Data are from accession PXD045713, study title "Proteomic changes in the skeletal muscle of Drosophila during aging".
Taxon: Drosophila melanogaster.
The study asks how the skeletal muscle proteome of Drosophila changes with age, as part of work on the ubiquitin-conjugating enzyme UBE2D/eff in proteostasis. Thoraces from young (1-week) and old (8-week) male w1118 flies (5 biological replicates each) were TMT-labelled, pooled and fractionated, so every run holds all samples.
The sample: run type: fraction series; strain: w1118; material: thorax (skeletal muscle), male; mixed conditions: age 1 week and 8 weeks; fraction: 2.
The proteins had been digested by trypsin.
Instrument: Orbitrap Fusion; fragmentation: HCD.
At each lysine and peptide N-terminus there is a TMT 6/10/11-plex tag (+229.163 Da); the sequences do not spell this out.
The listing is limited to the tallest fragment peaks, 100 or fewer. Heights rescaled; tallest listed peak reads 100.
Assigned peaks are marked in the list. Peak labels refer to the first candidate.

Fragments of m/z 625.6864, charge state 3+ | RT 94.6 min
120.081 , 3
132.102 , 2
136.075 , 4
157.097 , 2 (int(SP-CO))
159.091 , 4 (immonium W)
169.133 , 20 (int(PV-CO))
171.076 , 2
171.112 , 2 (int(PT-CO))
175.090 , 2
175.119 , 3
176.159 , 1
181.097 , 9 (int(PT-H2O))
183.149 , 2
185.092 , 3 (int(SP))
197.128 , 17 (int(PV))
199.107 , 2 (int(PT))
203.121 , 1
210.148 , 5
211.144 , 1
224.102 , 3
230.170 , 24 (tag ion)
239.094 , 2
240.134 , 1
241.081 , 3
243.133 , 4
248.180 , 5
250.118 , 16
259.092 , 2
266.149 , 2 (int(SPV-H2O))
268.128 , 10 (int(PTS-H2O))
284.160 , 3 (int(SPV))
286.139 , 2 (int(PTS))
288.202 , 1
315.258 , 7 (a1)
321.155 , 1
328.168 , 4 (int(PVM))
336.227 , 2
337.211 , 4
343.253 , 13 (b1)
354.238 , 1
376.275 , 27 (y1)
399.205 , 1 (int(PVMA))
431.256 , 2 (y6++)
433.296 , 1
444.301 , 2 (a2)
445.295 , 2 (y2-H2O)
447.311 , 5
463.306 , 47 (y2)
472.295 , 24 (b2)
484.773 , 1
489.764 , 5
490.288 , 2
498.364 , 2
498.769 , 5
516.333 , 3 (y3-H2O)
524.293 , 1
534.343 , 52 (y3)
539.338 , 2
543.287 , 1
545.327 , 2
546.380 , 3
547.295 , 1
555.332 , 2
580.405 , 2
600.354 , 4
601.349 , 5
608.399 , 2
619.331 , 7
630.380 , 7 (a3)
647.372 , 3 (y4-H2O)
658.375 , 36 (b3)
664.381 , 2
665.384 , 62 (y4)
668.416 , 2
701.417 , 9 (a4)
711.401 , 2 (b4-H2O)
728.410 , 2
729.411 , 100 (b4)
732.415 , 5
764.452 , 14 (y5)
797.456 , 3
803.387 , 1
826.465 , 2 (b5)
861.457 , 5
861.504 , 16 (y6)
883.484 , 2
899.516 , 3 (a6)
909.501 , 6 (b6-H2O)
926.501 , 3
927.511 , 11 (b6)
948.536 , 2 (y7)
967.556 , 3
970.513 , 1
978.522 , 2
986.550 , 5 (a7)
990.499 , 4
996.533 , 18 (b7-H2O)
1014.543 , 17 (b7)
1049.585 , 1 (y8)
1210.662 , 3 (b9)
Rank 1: IEWAPTSPVMASK (0.99)
PTMs: only the fixed ones
Chemical formula: C80[13C]8H141N17[15N]2O23S
Mass error: -0.2 ppm
Explained intensity: 79%
Bond coverage: 12 of 12
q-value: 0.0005
Organism: Drosophila melanogaster
Measured neutral mass: 1874.037 Da
Stretches of unproven order: none